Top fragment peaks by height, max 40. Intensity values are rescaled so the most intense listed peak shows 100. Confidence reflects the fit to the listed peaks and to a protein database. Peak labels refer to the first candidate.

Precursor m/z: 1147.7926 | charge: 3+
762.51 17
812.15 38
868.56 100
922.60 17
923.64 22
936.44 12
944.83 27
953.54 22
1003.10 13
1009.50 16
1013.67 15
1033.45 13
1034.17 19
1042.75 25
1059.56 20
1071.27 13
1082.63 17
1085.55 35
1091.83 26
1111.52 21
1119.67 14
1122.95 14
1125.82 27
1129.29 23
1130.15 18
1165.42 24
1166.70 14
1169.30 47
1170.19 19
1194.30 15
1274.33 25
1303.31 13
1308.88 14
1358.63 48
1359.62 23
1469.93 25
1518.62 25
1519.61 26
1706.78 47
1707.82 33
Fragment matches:
  1358.63 y11
  1518.62 y12 +C[Carbamidomethyl]
  1706.78 y14 +ST
  1009.50 b8
  1165.42 b9 +R
  762.51 b12(2+) +PTC[Carbamidomethyl]
  868.56 b14(2+) +VI
  1042.75 b17(2+) +STC[Carbamidomethyl]
  1169.30 b19(2+) +PR
  1274.33 b21(2+) +PL
  1469.93 b24(2+) +C[Carbamidomethyl]C[Carbamidomethyl]A
  953.54 b16-H2O(2+) or y23(3+)
  1359.62 y11 M+1
  1519.61 y12 M+1
  1707.82 y14 M+1
Top candidate: VSC[Carbamidomethyl]HTTC[Carbamidomethyl]YRPTC[Carbamidomethyl]VISTC[Carbamidomethyl]PRPLC[Carbamidomethyl]C[Carbamidomethyl]ASSC[Trioxidation]C[Carbamidomethyl]
Estimated confidence: 35%
Lower-ranked matches: none found
Precursor neutral mass: 3440.356 Da

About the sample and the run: The origin of the sample is Homo sapiens. HEK293T nuclear extracts, Strep-Tactin pull-down of Strep-tagII-ATAD5, desthiobiotin elution, SDS-PAGE, in-gel trypsin digestion; EASY-nLC 1200 with PepMap C18 column, Orbitrap Fusion Lumos MS/MS. Recorded for this sample: strain: HEK293T; material: nuclear extract; extract: Strep-Tactin pull-down. Proteins were subjected to digestion with trypsin. Mass spectrometer: Orbitrap Fusion Lumos. Fragmentation method: CID. Expect fragment mass errors of up to 0.5 m/z.